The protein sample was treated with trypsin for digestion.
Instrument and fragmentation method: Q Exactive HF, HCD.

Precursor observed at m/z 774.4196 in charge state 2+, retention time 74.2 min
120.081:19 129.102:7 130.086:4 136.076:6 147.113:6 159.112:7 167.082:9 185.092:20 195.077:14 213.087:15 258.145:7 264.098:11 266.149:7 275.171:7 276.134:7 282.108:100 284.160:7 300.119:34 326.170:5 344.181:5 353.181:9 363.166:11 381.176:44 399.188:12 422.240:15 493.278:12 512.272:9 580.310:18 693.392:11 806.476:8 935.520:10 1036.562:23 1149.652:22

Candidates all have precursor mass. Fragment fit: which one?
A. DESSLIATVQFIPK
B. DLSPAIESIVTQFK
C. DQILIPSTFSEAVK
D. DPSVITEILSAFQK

The answer is D. The b and y ions that match come to 1 for A, 2 for B, 1 for C and 14 for D.

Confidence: 99%
Annotation: 282.108 [b3-H2O]; 381.176 [b4-H2O]; 300.119 [b3]; 1036.562 [y9]; 1149.652 [y10]; 185.092 [a2]; 120.081 [imm(F)]; 580.310 [y5]; 213.087 [b2]; 422.240 [y3]; 195.077 [b2-H2O]; 399.188 [b4]; 493.278 [y4]; 693.392 [y6]; 935.520 [y8]; 512.272 [b5]; 806.476 [y7]; 276.134 [int(FQ)]; 275.171 [y2]; 258.145 [y2-NH3]; 266.149 [int(PSV-H2O)]; 284.160 [int(PSV)]; 129.102 [y1-H2O]; 147.113 [y1]; 326.170 [int(ITE-H2O)]; 344.181 [int(ITE)]; 130.086 [y1-NH3]